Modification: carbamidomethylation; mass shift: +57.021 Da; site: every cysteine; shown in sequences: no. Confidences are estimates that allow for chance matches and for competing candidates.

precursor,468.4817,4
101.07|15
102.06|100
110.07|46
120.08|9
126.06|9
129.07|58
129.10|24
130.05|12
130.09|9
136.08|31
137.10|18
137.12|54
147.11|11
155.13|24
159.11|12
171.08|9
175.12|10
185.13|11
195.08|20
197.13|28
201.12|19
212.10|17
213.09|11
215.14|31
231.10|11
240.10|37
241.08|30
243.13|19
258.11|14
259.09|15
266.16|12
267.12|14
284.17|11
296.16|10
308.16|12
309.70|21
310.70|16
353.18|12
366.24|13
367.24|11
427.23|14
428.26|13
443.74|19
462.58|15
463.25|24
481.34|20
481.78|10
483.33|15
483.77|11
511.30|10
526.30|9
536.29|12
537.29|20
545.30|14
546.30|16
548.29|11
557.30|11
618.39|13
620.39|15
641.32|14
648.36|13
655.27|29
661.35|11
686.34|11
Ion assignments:
101.07,immonium Q
102.06,a1
110.07,immonium H
137.12,y1-H2O
155.13,y1
240.10,b2-H2O
241.08,b2-NH3
258.11,b2
266.16,y2-H2O
284.17,y2
353.18,b3-H2O
428.26,y7++
483.77,y8-H2O++
511.30,y4
548.29,y9-H2O++
557.30,y9++
648.36,y5
686.34,y11++
Peptide: EQLEEEEEAK[+8.0142]HNLEK[+8.0142] [confident]
Mods: a heavy SILAC label on K10 and a heavy SILAC label on K15; Chemical formula: C65[13C]12H123N17[15N]4O32; Theoretical neutral mass: 1869.8927 Da; Intensity explained: 37%; Backbone bonds with an ion: 8 of 14; Protein match: Myosin-9 (MYH9, P35579); Residues whose order the peaks leave open: E1-Q2, L3-E4, A9-K10, N12-L13

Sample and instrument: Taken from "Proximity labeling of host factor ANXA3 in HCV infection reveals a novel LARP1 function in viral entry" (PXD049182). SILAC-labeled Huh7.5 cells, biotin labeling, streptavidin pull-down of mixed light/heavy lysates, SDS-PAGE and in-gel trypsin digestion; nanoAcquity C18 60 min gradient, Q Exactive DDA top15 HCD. Sample conditions: organism: Homo sapiens; hepatitis C virus; strain: Huh7.5; material: cell lysate streptavidin pull-down; extract: biotinylated proteins, streptavidin enrichment, in-gel trypsin digest. Proteins were proteolysed with trypsin. Spectra were acquired by HCD fragmentation; the instrument was Q Exactive.